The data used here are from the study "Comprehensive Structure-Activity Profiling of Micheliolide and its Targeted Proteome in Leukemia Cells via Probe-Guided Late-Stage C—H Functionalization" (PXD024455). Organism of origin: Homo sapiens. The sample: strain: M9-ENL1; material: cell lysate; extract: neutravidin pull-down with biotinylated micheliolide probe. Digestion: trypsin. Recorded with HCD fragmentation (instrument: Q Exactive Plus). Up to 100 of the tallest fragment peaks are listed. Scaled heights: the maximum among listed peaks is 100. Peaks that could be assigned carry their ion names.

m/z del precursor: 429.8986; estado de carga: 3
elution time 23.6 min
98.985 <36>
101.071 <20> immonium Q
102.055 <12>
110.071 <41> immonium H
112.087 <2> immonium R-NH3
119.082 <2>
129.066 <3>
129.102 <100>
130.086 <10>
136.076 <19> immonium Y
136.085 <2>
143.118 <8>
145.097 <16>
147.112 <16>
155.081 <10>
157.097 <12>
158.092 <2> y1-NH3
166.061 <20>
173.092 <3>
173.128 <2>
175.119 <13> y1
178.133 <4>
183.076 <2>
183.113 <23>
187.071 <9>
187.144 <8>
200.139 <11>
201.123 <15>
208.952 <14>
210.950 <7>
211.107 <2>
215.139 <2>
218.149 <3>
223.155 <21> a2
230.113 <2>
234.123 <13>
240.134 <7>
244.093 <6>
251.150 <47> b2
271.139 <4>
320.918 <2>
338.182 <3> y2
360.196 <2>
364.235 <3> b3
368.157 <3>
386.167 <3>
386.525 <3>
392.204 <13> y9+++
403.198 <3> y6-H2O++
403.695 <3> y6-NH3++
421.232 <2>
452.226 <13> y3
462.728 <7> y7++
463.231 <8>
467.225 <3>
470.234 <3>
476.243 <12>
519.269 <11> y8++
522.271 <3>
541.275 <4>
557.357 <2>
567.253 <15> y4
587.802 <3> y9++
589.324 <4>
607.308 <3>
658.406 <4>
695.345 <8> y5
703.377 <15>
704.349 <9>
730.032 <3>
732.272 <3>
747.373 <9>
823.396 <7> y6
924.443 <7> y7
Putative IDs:
1. LHITQKDNYR: 99%
Chemical formula: C56H90N18O17 | Share of listed intensity explained: 35% | Bonds covered: 9 of 9 | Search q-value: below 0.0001 | Source protein: Neutrophil cytosol factor 4 (NCF4, Q15080) | Species: Homo sapiens | Precursor neutral mass: 1286.674 Da | Order not shown by the fragments: none